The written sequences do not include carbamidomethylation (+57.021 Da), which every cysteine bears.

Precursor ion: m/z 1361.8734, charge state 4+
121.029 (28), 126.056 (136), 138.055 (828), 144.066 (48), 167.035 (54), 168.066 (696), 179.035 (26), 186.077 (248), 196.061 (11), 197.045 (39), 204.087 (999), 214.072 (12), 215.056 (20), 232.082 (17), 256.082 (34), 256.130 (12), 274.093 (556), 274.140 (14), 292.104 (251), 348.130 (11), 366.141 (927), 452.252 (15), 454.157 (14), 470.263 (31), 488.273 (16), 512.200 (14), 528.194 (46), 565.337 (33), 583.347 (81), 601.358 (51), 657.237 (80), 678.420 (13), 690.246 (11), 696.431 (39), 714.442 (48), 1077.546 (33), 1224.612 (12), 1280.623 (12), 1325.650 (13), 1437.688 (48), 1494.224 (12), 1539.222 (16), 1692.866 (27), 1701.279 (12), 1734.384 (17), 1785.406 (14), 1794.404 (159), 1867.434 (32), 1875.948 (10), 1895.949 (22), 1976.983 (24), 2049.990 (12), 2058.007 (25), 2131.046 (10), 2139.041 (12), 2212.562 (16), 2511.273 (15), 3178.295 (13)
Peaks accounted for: -
First choice: unassigned
Precursor neutral mass: 5443.464 Da

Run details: Sample species: Homo sapiens. The sample: strain: A375 melanoma cell line; material: cells; extract: streptavidin enrichment of biotinylated proteins. Digestion protease: trypsin. Instrument and fragmentation method: Q Exactive, HCD.